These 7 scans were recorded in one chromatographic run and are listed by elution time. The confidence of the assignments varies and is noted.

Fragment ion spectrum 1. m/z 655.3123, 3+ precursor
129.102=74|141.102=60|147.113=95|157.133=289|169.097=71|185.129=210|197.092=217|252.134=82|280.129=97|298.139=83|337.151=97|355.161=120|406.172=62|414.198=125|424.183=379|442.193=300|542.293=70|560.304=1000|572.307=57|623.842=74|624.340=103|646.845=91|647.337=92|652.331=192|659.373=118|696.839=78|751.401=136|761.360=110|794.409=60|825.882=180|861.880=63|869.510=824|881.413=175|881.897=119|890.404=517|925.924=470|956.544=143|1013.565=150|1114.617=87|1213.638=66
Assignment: LAEEESCREDVTRVCPK
Conf.: probable
Elemental formula: C79H134N24O30S2; Monoisotopic mass: 1962.9139 Da; Precursor error: +0.6 ppm; Matched intensity: 29%; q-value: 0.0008; Protein: Golgi apparatus protein 1 (Glg1, Q61543); Location: 108-124
What each peak is:
129.102=74 = y1-H2O|141.102=60 = ?|147.113=95 = y1|157.133=289 = a2|169.097=71 = ?|185.129=210 = b2|197.092=217 = ?|252.134=82 = ?|280.129=97 = ?|298.139=83 = ?|337.151=97 = ?|355.161=120 = ?|406.172=62 = ?|414.198=125 = ?|424.183=379 = ?|442.193=300 = ?|542.293=70 = ?|560.304=1000 = ?|572.307=57 = ?|623.842=74 = ?|624.340=103 = ?|646.845=91 = ?|647.337=92 = ?|652.331=192 = ?|659.373=118 = ?|696.839=78 = y12^2|751.401=136 = ?|761.360=110 = y13^2|794.409=60 = ?|825.882=180 = y14^2|861.880=63 = ?|869.510=824 = ?|881.413=175 = ?|881.897=119 = y15-NH3^2|890.404=517 = y15^2|925.924=470 = y16^2|956.544=143 = ?|1013.565=150 = ?|1114.617=87 = ?|1213.638=66 = ?

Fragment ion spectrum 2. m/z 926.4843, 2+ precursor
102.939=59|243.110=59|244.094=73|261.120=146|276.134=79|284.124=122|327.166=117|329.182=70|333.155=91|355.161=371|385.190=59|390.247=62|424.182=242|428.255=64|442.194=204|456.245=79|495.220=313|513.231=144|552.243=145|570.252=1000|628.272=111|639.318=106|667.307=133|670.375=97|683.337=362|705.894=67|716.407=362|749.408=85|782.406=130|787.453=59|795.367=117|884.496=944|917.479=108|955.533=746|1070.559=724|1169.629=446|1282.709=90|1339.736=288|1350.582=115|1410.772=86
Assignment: (-17.03)-QTAASAGLVDAPAPSAASRK
Conf.: secure
Elemental formula: C78H130N24O28; Monoisotopic mass: 1850.9486 Da; Precursor error: +2.9 ppm; Matched intensity: 84%; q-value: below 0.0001; Protein: Synapsin-2 (Syn2, Q64332); Location: 94-113
What each peak is:
102.939=59 = ?|243.110=59 = ?|244.094=73 = ?|261.120=146 = ?|276.134=79 = ?|284.124=122 = b3|327.166=117 = a4|329.182=70 = internal SAGL|333.155=91 = ?|355.161=371 = b4|385.190=59 = ?|390.247=62 = y3|424.182=242 = b5-H2O|428.255=64 = ?|442.194=204 = b5|456.245=79 = ?|495.220=313 = b6-H2O|513.231=144 = b6|552.243=145 = b7-H2O|570.252=1000 = b7|628.272=111 = ?|639.318=106 = ?|667.307=133 = ?|670.375=97 = y14^2|683.337=362 = b8|705.894=67 = y15^2|716.407=362 = y7|749.408=85 = y16^2|782.406=130 = b9|787.453=59 = ?|795.367=117 = ?|884.496=944 = y9|917.479=108 = precursor-H2O^2|955.533=746 = y10|1070.559=724 = y11|1169.629=446 = y12|1282.709=90 = y13|1339.736=288 = y14|1350.582=115 = ?|1410.772=86 = y15

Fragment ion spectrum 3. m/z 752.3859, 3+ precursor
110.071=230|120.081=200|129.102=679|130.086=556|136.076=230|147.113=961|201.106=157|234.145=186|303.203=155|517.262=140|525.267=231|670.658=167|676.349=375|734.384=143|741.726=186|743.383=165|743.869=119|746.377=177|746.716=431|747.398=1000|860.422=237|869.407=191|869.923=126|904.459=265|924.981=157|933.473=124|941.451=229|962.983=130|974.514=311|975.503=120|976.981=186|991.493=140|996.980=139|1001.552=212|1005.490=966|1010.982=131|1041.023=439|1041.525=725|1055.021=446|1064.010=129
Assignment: AYGRDIVEAHYRACLYAGVK
Conf.: probable
Elemental formula: C101H155N29O28S; Monoisotopic mass: 2254.1317 Da; Precursor error: +1.8 ppm; Matched intensity: 52%; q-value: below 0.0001
What each peak is:
110.071=230 = immonium H|120.081=200 = ?|129.102=679 = y1-H2O|130.086=556 = y1-NH3|136.076=230 = immonium Y|147.113=961 = y1|201.106=157 = ?|234.145=186 = ?|303.203=155 = y3|517.262=140 = ?|525.267=231 = ?|670.658=167 = ?|676.349=375 = b6|734.384=143 = ?|741.726=186 = ?|743.383=165 = ?|743.869=119 = ?|746.377=177 = precursor-H2O^3|746.716=431 = precursor-NH3^3|747.398=1000 = ?|860.422=237 = ?|869.407=191 = ?|869.923=126 = ?|904.459=265 = b8|924.981=157 = ?|933.473=124 = ?|941.451=229 = b16^2|962.983=130 = ?|974.514=311 = ?|975.503=120 = b9|976.981=186 = b17^2|991.493=140 = ?|996.980=139 = b18-NH3^2|1001.552=212 = ?|1005.490=966 = b18^2|1010.982=131 = ?|1041.023=439 = ?|1041.525=725 = ?|1055.021=446 = b19^2|1064.010=129 = ?

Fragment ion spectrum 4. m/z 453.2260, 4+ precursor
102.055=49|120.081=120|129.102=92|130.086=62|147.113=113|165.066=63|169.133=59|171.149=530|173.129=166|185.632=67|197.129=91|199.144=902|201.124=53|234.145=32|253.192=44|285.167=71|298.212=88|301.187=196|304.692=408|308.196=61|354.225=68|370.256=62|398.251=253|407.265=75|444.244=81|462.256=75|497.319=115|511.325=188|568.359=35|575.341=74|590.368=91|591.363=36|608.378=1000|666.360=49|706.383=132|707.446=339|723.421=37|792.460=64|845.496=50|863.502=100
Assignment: EEIERMVQEAERYK
Conf.: uncertain
What each peak is:
102.055=49 = a1|120.081=120 = ?|129.102=92 = y1-H2O|130.086=62 = y1-NH3|147.113=113 = y1|165.066=63 = ?|169.133=59 = ?|171.149=530 = ?|173.129=166 = ?|185.632=67 = ?|197.129=91 = ?|199.144=902 = ?|201.124=53 = ?|234.145=32 = ?|253.192=44 = ?|285.167=71 = ?|298.212=88 = ?|301.187=196 = ?|304.692=408 = ?|308.196=61 = ?|354.225=68 = ?|370.256=62 = ?|398.251=253 = ?|407.265=75 = ?|444.244=81 = ?|462.256=75 = ?|497.319=115 = ?|511.325=188 = ?|568.359=35 = ?|575.341=74 = ?|590.368=91 = ?|591.363=36 = ?|608.378=1000 = ?|666.360=49 = y5|706.383=132 = ?|707.446=339 = ?|723.421=37 = ?|792.460=64 = ?|845.496=50 = ?|863.502=100 = ?
Another precursor seems to contribute: VVVPPLPGK/2 at m/z 453.30, with b2 199.144, b3 298.212, y3 301.187, y5 511.325, y6 608.378, y7 707.446

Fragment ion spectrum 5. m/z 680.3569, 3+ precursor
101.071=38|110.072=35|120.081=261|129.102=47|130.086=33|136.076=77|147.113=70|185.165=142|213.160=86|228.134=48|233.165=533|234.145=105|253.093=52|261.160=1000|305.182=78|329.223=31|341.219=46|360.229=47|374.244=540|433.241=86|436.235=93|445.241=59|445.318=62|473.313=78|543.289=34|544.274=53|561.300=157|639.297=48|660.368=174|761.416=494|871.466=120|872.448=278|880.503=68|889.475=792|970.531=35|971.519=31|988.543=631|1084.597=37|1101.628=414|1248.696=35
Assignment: DHPAFAPLYFPTELHRK
Conf.: probable
Elemental formula: C97H139N25O24; Monoisotopic mass: 2038.0425 Da; Precursor error: +3.1 ppm; Matched intensity: 10%; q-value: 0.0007; Protein: Heme oxygenase 2 (Hmox2, O70252); Location: 89-105
What each peak is:
101.071=38 = ?|110.072=35 = immonium H|120.081=261 = immonium F|129.102=47 = y1-H2O|130.086=33 = y1-NH3|136.076=77 = immonium Y|147.113=70 = y1|185.165=142 = ?|213.160=86 = ?|228.134=48 = ?|233.165=533 = ?|234.145=105 = ?|253.093=52 = b2|261.160=1000 = ?|305.182=78 = ?|329.223=31 = ?|341.219=46 = ?|360.229=47 = ?|374.244=540 = ?|433.241=86 = ?|436.235=93 = ?|445.241=59 = ?|445.318=62 = ?|473.313=78 = ?|543.289=34 = ?|544.274=53 = ?|561.300=157 = ?|639.297=48 = b6|660.368=174 = ?|761.416=494 = ?|871.466=120 = ?|872.448=278 = ?|880.503=68 = y7|889.475=792 = ?|970.531=35 = ?|971.519=31 = ?|988.543=631 = ?|1084.597=37 = ?|1101.628=414 = ?|1248.696=35 = ?

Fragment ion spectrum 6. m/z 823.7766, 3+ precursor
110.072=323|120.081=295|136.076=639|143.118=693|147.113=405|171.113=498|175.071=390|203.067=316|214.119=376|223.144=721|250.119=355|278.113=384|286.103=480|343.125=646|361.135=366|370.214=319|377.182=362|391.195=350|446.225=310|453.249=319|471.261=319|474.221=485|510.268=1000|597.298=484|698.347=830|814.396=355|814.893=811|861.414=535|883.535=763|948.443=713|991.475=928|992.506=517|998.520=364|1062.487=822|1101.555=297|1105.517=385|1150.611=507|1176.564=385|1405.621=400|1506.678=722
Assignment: AVSEVSINRSLDSLDPAGLLTSPK
Conf.: uncertain
What each peak is:
110.072=323 = ?|120.081=295 = ?|136.076=639 = ?|143.118=693 = a2|147.113=405 = y1|171.113=498 = b2|175.071=390 = ?|203.067=316 = ?|214.119=376 = ?|223.144=721 = ?|250.119=355 = ?|278.113=384 = ?|286.103=480 = ?|343.125=646 = ?|361.135=366 = ?|370.214=319 = ?|377.182=362 = ?|391.195=350 = ?|446.225=310 = ?|453.249=319 = ?|471.261=319 = ?|474.221=485 = ?|510.268=1000 = ?|597.298=484 = ?|698.347=830 = ?|814.396=355 = ?|814.893=811 = ?|861.414=535 = ?|883.535=763 = y9|948.443=713 = ?|991.475=928 = ?|992.506=517 = ?|998.520=364 = ?|1062.487=822 = ?|1101.555=297 = ?|1105.517=385 = ?|1150.611=507 = ?|1176.564=385 = ?|1405.621=400 = ?|1506.678=722 = ?
Another precursor seems to contribute: DSTGLVNYLTDDLNSYTSPHEK/3 at m/z 823.72, with b2 203.067, b4 361.135, b5 474.221, y4 510.268, y5 597.298, y6 698.347, y7 861.414, y8 948.443, y9 1062.487, y12 1405.621, y13 1506.678

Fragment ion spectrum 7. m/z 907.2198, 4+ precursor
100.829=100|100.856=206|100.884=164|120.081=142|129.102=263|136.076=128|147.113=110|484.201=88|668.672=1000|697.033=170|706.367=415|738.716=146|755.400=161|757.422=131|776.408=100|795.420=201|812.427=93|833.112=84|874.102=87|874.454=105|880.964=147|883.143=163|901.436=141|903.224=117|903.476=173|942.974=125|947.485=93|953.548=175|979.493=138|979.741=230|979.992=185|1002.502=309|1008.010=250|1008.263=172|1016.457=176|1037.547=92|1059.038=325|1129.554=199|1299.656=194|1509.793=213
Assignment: VSGARMHAAYIRPGGVHQDLPLGLLDDIYEFSK
Conf.: probable
Elemental formula: C163H253N45O47S; Monoisotopic mass: 3624.8511 Da; Precursor error: -0.3 ppm; Matched intensity: 62%; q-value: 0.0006; Protein: NADH dehydrogenase [ubiquinone] iron-sulfur protein 2, mitochondrial (Ndufs2, Q91WD5); Location: 217-249
What each peak is:
100.829=100 = ?|100.856=206 = ?|100.884=164 = ?|120.081=142 = immonium F|129.102=263 = y1-H2O|136.076=128 = immonium Y|147.113=110 = y1|484.201=88 = ?|668.672=1000 = b19^3|697.033=170 = ?|706.367=415 = b20^3|738.716=146 = b21^3|755.400=161 = y13^2|757.422=131 = ?|776.408=100 = b22^3|795.420=201 = b23^3|812.427=93 = b16^2|833.112=84 = b24^3|874.102=87 = ?|874.454=105 = ?|880.964=147 = b17^2|883.143=163 = ?|901.436=141 = y7|903.224=117 = ?|903.476=173 = ?|942.974=125 = ?|947.485=93 = b27^3|953.548=175 = ?|979.493=138 = ?|979.741=230 = ?|979.992=185 = ?|1002.502=309 = b19^2|1008.010=250 = ?|1008.263=172 = ?|1016.457=176 = y8|1037.547=92 = ?|1059.038=325 = b20^2|1129.554=199 = y9|1299.656=194 = y11|1509.793=213 = y13

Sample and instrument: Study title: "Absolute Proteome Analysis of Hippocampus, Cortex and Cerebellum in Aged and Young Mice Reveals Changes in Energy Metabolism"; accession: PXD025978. The sample originates from Mus musculus. Experimental condition: strain: C57BL/10J; extract: SDS lysate, MED FASP LysC and trypsin digest. The proteins underwent trypsin digestion. Spectra were recorded on Q Exactive HF using HCD fragmentation.